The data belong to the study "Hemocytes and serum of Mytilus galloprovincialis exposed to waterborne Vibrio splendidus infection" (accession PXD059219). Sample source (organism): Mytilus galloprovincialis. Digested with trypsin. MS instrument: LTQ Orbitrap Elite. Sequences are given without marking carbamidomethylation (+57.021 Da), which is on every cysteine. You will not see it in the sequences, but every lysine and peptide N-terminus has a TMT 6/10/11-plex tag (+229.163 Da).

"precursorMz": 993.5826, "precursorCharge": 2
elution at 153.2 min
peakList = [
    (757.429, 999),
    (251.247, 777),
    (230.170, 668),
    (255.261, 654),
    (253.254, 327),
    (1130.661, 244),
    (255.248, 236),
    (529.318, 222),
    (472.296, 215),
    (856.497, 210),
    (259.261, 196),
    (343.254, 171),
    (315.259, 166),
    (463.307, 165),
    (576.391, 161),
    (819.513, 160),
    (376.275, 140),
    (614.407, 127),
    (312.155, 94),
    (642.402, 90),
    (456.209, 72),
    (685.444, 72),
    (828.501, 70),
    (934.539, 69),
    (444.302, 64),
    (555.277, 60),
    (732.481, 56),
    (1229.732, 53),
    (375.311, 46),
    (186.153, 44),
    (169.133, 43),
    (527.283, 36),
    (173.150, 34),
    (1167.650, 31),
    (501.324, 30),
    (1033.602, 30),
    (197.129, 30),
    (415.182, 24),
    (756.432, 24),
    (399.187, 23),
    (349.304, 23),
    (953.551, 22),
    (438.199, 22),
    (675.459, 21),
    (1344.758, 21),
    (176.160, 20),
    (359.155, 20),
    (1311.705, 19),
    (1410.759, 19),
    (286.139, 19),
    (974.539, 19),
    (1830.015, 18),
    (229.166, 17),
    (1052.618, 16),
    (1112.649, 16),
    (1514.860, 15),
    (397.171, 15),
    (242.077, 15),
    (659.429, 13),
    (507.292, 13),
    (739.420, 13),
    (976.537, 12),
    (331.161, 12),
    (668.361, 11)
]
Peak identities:
- 169.133: internal VP-CO
- 197.129: internal VP
- 230.170: intact tag
- 286.139: internal GID
- 312.155: internal DVP
- 315.259: a1+
- 343.254: b1+
- 359.155: internal VDSG
- 376.275: y1+
- 399.187: internal PVDS
- 415.182: internal EGID
- 444.302: a2+
- 456.209: internal PVDSG
- 463.307: y2+
- 472.296: b2+
- 501.324: a3+
- 529.318: b3+
- 555.277: internal PVDSGV
- 576.391: y3+
- 614.407: a4+
- 642.402: b4+
- 675.459: y4+
- 732.481: y5+
- 739.420: b5-H2O+
- 757.429: b5+
- 819.513: y6+
- 828.501: a6+
- 856.497: b6+
- 934.539: y7+
- 953.551: b7+
- 1033.602: y8+
- 1052.618: b8+
- 1112.649: y9-H2O+
- 1130.661: y9+
- 1167.650: b9+
- 1229.732: y10+
- 1311.705: b11+
- 1344.758: y11+
- 1410.759: b12+
- 1514.860: y13+
Rank 1: LEGIDVPVDSGVLSK
Certainty: 0.99
Modified residues: only the fixed ones | Chemical formula: C83[13C]8H154N18[15N]2O28 | Matched intensity: 64% | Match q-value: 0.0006 | Source protein: Uncharacterized protein (MGAL_10B051171, A0A8B6FB57) | Protein positions: 161-175 | Taxon: Mytilus galloprovincialis | Observed mass: 1985.151 Da | Residues the ladder does not order: none